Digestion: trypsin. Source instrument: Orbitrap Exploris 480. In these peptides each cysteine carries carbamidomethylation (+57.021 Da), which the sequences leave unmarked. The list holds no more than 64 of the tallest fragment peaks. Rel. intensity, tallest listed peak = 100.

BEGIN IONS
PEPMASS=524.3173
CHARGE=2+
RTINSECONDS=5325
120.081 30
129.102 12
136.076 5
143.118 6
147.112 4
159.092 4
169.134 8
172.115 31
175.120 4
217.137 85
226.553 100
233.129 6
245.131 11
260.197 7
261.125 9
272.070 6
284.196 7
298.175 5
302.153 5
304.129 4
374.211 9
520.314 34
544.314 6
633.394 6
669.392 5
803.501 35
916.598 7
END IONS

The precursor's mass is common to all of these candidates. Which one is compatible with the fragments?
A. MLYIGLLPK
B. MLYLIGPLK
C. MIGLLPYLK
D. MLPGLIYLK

C, MIGLLPYLK. Matched b and y fragment ions: 4 for A, 5 for B, 7 for C and 5 for D.

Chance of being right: 0.99
Peak identities: {"129.102": "y1-H2O", "136.076": "immonium Y", "147.112": "y1", "217.137": "a2", "233.129": "int. PY-CO", "245.131": "b2", "260.197": "y2", "261.125": "int. PY", "284.196": "int. IGL", "302.153": "b3", "520.314": "y4", "633.394": "y5", "803.501": "y7"}